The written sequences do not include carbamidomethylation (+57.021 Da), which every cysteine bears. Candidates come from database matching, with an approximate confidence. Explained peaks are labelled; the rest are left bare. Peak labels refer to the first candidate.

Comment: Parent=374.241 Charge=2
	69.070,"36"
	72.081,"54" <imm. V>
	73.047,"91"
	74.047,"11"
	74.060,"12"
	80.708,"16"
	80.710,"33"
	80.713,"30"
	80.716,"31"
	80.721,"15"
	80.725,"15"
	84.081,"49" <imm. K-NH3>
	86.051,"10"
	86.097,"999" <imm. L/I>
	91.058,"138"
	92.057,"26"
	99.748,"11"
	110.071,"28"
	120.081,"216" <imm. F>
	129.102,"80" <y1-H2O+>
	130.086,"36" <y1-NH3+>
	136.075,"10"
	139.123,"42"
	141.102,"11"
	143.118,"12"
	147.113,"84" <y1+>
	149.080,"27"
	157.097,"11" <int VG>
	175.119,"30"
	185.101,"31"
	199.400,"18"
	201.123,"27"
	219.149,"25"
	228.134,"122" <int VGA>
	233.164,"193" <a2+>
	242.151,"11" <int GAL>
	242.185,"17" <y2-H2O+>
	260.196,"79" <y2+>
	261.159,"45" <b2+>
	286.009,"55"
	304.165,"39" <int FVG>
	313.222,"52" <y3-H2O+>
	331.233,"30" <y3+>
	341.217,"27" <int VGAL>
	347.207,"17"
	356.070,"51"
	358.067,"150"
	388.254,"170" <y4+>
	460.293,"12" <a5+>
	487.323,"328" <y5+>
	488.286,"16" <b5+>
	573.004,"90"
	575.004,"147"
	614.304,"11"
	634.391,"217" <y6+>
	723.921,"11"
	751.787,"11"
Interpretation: IFVGALK (confidence 0.99)
Modifications: none | Elemental formula: C37H62N8O8 | Explained intensity: 69% | Cleavages seen: 6 of 6 | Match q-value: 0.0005 | Protein: Putative heterogeneous nuclear ribonucleoprotein (A0A3Q0KF16) | Protein's organism: Schistosoma mansoni

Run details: Sample origin: Schistosoma mansoni. Recorded for this sample: material: esophageal fragment of adult worm; time: adult, 45 days after mouse infection. The proteins underwent trypsin digestion. The measurements were made on Q Exactive HF.